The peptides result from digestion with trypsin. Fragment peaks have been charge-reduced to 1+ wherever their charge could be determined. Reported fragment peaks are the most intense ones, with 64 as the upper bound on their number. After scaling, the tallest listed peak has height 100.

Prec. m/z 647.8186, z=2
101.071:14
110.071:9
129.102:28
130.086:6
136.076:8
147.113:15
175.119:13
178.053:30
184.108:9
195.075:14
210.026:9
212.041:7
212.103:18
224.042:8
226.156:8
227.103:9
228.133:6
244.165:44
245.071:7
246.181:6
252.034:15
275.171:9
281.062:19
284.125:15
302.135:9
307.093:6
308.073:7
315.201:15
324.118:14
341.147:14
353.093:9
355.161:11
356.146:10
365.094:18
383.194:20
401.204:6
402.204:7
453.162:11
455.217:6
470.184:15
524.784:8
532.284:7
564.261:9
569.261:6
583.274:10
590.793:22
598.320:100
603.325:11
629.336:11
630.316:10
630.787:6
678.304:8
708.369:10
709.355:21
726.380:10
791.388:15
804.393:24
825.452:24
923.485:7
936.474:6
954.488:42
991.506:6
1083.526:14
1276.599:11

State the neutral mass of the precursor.
The neutral mass is 1293.623 Da, from (m/z − 1.00728) × 2.

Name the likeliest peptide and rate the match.
#1 NPEEVQPGEAPK (99%)

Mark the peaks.
101.071: Q immonium; 129.102: y(1)-H2O; 130.086: y(1)-NH3; 147.113: y(1); 184.108: a(2); 195.075: b(2)-NH3; 212.103: b(2); 226.156: y(2)-H2O; 227.103: internal PE; 228.133: internal VQ; 244.165: y(2); 284.125: internal PGE; 315.201: y(3); 324.118: b(3)-NH3; 341.147: b(3); 355.161: internal PGEA; 356.146: internal PEE; 453.162: b(4)-NH3; 455.217: internal PEEV; 470.184: b(4); 569.261: b(5); 583.274: internal PEEVQ; 590.793: y(11)++; 598.320: y(6); 708.369: y(7)-H2O; 709.355: y(7)-NH3; 726.380: y(7); 825.452: y(8); 936.474: y(9)-H2O; 954.488: y(9); 1083.526: y(10)

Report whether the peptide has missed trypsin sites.
No site was missed.

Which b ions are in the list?
b2, b3, b4 and b5.